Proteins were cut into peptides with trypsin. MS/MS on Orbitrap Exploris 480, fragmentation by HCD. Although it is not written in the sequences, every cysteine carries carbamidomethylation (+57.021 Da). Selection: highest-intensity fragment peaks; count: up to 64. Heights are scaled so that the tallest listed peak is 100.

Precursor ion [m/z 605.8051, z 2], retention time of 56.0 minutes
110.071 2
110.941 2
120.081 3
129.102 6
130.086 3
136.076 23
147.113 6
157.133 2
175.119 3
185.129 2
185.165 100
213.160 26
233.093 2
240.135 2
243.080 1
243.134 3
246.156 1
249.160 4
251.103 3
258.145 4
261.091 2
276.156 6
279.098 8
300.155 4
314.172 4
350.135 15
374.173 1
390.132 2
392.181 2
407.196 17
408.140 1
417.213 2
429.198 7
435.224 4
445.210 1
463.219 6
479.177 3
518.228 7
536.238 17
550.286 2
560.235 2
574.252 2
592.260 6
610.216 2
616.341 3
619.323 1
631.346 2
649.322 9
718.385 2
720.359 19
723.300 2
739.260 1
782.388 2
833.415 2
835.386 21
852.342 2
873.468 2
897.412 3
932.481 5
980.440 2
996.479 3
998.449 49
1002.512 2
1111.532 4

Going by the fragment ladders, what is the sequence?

Neutral precursor mass: 1209.596 Da, from m/z 605.8051 at charge 2+.

y-ion ladder, read starting at the C-terminus, from H2O plus a proton (19.018):
y1 147.113: +128.095 = K
y2 276.156: +129.043 = E
y3 407.196: +131.040 = M
y4 536.238: +129.042 = E
y5 649.322: +113.084 = L/I
y6 720.359: +71.037 = A
y7 835.386: +115.027 = D
y8 998.449: +163.063 = Y
y9 1111.532: +113.083 = L/I
From the last y ion to the whole peptide (MH+): 99.07 = V

The peptide VIYDAIEMEK is the match, with a theoretical mass of 1209.595 Da. These steps cannot tell L from I.

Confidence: high
Ions assigned: 185.165: a(2), 998.449: y(8), 213.160: b(2), 136.076: imm(Y), 835.386: y(7), 720.359: y(6), 536.238: y(4), 407.196: y(3), 350.135: internal-YDA, 649.322: y(5), 279.098: internal-YD, 518.228: y(4)-H2O, 429.198: internal-DAIE, 129.102: y(1)-H2O, 147.113: y(1), 276.156: y(2), 463.219: internal-IYDA, 1111.532: y(9), 258.145: y(2)-H2O, 300.155: internal-DAI, 314.172: internal-AIE, 251.103: internal-YD-CO, 130.086: y(1)-NH3, 243.134: internal-IE, 261.091: internal-EM, 390.132: internal-EME, 233.093: internal-EM-CO, 392.181: internal-IYD, 157.133: internal-AI-CO, 980.440: y(8)-H2O, 185.129: internal-AI, 243.080: internal-EM-H2O, 374.173: internal-IEM, 445.210: internal-AIEM
Probable second peptide in the scan: LVVDYVM[+15.9949]TPR/2 at m/z 604.82, with 175.119: y(1), 619.323: y(5), 782.388: y(6), 897.412: y(7), 996.479: y(8)